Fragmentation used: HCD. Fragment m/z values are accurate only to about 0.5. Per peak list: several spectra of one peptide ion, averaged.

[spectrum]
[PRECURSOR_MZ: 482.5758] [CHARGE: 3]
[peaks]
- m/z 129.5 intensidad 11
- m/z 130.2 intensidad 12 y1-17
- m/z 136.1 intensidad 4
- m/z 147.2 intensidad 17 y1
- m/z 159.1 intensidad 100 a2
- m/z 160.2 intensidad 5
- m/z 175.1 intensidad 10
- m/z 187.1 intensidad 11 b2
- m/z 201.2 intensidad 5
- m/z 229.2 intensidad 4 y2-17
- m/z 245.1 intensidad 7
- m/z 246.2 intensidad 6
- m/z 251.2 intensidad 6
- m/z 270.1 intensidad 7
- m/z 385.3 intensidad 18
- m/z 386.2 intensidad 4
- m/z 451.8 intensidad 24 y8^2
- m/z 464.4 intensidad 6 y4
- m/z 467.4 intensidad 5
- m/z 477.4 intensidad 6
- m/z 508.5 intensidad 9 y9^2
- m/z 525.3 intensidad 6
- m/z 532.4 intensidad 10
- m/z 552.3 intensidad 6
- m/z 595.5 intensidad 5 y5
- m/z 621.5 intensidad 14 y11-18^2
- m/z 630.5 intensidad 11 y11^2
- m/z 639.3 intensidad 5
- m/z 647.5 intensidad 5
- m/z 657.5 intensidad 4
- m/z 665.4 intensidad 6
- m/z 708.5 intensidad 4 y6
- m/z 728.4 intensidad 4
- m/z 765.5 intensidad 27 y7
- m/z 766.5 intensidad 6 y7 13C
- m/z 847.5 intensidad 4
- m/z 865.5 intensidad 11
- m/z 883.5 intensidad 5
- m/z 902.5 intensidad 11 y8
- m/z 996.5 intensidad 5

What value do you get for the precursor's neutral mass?
1444.706 Da [(m/z − 1.00728) × 3].

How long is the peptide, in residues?
13 amino acid residues.

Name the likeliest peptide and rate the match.
SVEDIHGLMSMVK
Conf.: 0.99